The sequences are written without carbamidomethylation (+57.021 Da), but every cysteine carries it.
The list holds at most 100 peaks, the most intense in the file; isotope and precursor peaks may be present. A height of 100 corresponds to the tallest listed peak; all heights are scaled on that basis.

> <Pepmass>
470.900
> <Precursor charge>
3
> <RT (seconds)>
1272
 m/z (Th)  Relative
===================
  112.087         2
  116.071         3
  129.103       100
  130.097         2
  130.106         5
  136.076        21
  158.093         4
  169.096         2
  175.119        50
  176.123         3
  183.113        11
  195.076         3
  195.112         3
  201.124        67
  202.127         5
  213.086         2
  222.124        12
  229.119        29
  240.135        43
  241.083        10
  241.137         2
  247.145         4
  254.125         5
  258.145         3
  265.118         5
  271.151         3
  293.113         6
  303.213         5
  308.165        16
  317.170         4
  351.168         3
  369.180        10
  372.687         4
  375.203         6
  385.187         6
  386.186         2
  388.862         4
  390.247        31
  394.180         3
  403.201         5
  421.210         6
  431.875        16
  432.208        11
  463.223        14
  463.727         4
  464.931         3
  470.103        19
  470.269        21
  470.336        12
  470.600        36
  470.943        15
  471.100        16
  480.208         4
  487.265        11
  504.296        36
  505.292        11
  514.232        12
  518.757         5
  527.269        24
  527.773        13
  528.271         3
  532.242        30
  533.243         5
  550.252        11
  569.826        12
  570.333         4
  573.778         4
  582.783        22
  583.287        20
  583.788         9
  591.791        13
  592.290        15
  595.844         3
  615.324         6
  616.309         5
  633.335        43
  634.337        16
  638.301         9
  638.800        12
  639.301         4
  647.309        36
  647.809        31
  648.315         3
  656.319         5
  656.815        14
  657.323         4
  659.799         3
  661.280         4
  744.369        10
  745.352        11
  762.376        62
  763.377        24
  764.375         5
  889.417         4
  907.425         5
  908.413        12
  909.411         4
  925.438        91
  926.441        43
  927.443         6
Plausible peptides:
  VEEKYEENSKR - 99%
Modified residues: none; Calculated monoisotopic mass: 1409.6787 Da; Protein: Serine/threonine-protein kinase Nek11 (NEK11, Q8NG66); Measured neutral mass: 1409.678 Da
Annotation: 925.44 -> y7; 201.12 -> a2; 762.38 -> y6; 175.12 -> y1; 926.44 -> y7+i; 240.14 -> internal EK-H2O; 633.34 -> y5; 647.31 -> y10-H2O(2+); 647.81 -> y10-H2O(2+)+i; 390.25 -> y3; 229.12 -> b2; 763.38 -> y6+i; 527.27 -> y8(2+); 582.78 -> y9-H2O(2+); 136.08 -> imm(Y); 583.29 -> y9-H2O(2+)+i; 308.17 -> y5-H2O(2+); 634.34 -> y5+i; 592.29 -> y9(2+)+i; 463.22 -> y7(2+); 591.79 -> y9(2+); 527.77 -> y8(2+)+i; 908.41 -> y7-NH3; 487.27 -> y4-NH3; 550.25 -> internal EEKY; 745.35 -> y6-NH3; 744.37 -> y6-H2O; 583.79 -> y9-H2O(2+)+2i; 615.32 -> y5-H2O; 421.21 -> internal EKY; 293.11 -> internal YE; 927.44 -> y7+2i; 907.43 -> y7-H2O; 265.12 -> internal YE-CO; 656.32 -> y10(2+); 403.20 -> internal EKY-H2O; 764.38 -> y6+2i; 616.31 -> y5-NH3; 303.21 -> y2; 518.76 -> y8-NH3(2+); 202.13 -> a2+i; 372.69 -> y6-H2O(2+); 909.41 -> y7-NH3+i; 317.17 -> y5(2+); 463.73 -> y7(2+)+i; 158.09 -> y1-NH3; 528.27 -> y8(2+)+2i; 258.15 -> internal EK; 648.32 -> y10-H2O(2+)+2i; 176.12 -> y1+i; 241.14 -> internal EK-H2O+i; 112.09 -> imm(R-NH3)

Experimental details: The biological material was derived from Homo sapiens. Fragmentation = HCD.